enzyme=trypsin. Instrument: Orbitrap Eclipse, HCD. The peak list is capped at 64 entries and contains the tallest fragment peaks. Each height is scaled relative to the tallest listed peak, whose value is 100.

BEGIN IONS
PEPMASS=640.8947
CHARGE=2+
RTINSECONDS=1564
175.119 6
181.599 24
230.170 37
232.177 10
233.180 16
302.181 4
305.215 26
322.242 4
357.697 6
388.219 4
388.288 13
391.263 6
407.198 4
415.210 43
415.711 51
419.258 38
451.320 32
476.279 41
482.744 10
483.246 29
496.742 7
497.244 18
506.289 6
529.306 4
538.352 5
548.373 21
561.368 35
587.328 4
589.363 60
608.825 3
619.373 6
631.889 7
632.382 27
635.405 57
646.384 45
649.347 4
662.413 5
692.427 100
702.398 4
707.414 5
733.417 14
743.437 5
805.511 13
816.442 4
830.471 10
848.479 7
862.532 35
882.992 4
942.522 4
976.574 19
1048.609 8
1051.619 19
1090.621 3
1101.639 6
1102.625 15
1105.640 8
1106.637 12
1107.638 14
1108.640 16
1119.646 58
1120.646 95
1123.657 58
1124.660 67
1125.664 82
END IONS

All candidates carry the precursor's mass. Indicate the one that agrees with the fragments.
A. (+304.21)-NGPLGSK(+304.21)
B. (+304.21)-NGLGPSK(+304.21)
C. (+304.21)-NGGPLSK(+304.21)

Option B. The matched b and y ions number 8 for A, 12 for B and 8 for C.

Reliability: 0.99
Matched peaks:
y4+: 692.427
b3+: 589.363
y3+: 635.405
b4+: 646.384
b2+: 476.279
b1+: 419.258
y6+: 862.532
a3+: 561.368
y1+: 451.320
precursor-NH3++: 632.382
cleaved tag: 305.215
y5+: 805.511
b6+: 830.471
precursor-H2O++: 631.889
a1+: 391.263
y2+: 538.352
b5+: 743.437